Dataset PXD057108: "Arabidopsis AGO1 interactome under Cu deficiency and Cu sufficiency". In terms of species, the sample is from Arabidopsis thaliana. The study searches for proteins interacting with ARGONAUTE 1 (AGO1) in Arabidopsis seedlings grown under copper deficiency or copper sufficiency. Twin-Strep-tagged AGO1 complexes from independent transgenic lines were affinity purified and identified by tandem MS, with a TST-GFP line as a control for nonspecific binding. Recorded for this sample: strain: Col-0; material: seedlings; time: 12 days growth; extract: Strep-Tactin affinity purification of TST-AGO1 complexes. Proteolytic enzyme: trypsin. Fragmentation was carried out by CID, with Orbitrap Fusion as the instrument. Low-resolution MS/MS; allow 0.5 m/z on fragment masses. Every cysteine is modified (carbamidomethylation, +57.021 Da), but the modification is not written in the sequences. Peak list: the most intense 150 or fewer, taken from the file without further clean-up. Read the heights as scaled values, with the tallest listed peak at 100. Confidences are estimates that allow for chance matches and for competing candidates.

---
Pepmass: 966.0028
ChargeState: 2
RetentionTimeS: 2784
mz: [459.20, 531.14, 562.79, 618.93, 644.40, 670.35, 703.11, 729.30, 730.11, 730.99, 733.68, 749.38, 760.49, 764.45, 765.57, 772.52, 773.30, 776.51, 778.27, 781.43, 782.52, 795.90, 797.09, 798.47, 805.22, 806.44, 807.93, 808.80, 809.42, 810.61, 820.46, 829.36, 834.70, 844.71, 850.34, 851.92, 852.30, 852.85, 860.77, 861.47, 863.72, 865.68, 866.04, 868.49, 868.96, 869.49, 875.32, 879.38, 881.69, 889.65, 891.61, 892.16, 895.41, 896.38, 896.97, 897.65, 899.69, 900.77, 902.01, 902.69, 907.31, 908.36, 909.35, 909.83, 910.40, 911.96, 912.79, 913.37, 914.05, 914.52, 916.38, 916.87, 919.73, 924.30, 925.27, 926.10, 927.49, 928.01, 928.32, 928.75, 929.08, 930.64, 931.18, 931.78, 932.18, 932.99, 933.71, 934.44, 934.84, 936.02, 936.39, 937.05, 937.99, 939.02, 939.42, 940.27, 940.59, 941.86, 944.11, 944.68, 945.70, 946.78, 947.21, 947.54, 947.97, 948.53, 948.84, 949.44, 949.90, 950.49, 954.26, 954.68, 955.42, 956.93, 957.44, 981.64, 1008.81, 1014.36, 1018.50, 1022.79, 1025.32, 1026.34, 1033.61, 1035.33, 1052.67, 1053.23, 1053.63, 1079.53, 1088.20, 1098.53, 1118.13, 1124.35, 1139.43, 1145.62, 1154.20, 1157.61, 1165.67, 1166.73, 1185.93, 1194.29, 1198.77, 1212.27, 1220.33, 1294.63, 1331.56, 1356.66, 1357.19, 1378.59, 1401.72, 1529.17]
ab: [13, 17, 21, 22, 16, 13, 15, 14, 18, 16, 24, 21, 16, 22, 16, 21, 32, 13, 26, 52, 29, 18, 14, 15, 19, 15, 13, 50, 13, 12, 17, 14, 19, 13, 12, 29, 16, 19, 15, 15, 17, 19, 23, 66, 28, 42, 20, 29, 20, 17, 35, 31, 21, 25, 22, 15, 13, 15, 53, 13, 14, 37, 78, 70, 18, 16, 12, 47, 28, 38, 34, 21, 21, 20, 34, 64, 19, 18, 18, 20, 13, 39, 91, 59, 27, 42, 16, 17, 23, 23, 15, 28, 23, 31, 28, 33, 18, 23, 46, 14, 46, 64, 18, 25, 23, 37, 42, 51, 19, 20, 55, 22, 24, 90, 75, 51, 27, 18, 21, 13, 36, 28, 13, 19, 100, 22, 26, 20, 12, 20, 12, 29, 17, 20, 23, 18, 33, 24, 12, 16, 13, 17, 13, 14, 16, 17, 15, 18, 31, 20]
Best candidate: LSDSAYEIALSHIKNNR
Posterior probability: 99%
Modified residues: none; Elemental formula: C83H135N25O28; Monoisotopic mass: 1929.9908 Da; Mass error: +0.1 ppm; Intensity explained: 17%; Backbone bonds with an ion: 10 of 16; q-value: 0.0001; Precursor neutral mass: 1929.991 Da; Residues the ladder does not order: S2-D3, S4-Y6, K14-R17
Matched peaks:
mz,ion
531.14,y_4
644.40,y_5
781.43,y_6
782.52,y_6 M+1
808.80,y_14++
861.47,b_8-H2O
868.49,y_7
879.38,b_8
909.83,y_16++
956.93,precursor-H2O++
981.64,y_8
1052.67,y_9
1165.67,y_10
1166.73,y_10 M+1
1294.63,y_11